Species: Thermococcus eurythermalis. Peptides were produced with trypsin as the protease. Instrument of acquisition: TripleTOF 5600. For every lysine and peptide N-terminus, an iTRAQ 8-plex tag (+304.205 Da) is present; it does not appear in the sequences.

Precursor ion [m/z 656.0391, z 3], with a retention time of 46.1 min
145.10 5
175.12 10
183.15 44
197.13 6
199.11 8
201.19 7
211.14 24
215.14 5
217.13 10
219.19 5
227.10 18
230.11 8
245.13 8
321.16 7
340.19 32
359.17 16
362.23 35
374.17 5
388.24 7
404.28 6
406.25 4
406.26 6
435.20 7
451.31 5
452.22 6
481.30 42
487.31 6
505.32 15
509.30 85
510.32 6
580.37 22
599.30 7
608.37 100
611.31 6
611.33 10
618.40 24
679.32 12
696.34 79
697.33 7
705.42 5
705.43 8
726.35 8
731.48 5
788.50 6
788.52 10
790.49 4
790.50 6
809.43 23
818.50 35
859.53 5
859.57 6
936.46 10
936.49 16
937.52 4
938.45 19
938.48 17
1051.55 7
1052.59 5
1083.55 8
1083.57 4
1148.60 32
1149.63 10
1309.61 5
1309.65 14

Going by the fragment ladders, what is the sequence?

A precursor at m/z 656.0391 with charge 3+ means a neutral mass of 1965.095 Da.

Reading from the C-terminal end, the y series starts at water plus a proton (19.018):
y1 175.12: +156.10 = R
y3 452.22: +277.10 = a gap that fits N + Y (order open)
y4 599.30: +147.08 = F
y5 696.34: +97.04 = P
y6 809.43: +113.09 = L/I
y7 938.48: +129.05 = E
y8 1051.55: +113.07 = L/I
y9 1148.60: +97.05 = P
How far from the last y ion to MH+? 817.50 = residues left unassigned

Stepping through the b ions from the N-terminus, beginning from a proton (1.007):
b1 362.23: +361.22 = G with the terminal +304.21
b2 509.30: +147.07 = F
b3 608.37: +99.07 = V
b4 705.43: +97.06 = P
b5 818.50: +113.07 = L/I

What the steps support is GFVPLPLELPF(277.10 Da)R; they leave the rest open. Any L could be I.

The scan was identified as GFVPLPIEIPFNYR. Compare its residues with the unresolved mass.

277.10: NY, 277.106 by calculation
Total: 1965.103 Da calculated, 1965.095 Da from the precursor.

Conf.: secure, 99%
Peak identities: y(1)+ = 175.12, int PL-CO = 183.15, int PL = 211.14, int PF-CO = 217.13, int PF = 245.13, y(2)-NH3+ = 321.16, int PIE = 340.19, int PFN = 359.17, b(1)+ = 362.23, y(3)-NH3+ = 435.20, y(3)+ = 452.22, a(2)+ = 481.30, b(2)+ = 509.30, a(3)+ = 580.37, y(4)+ = 599.30, b(3)+ = 608.37, y(5)-NH3+ = 679.32, y(5)+ = 696.34, b(4)+ = 705.43, y(6)+ = 809.43, b(5)+ = 818.50, y(7)+ = 938.48, y(8)+ = 1051.55, y(9)+ = 1148.60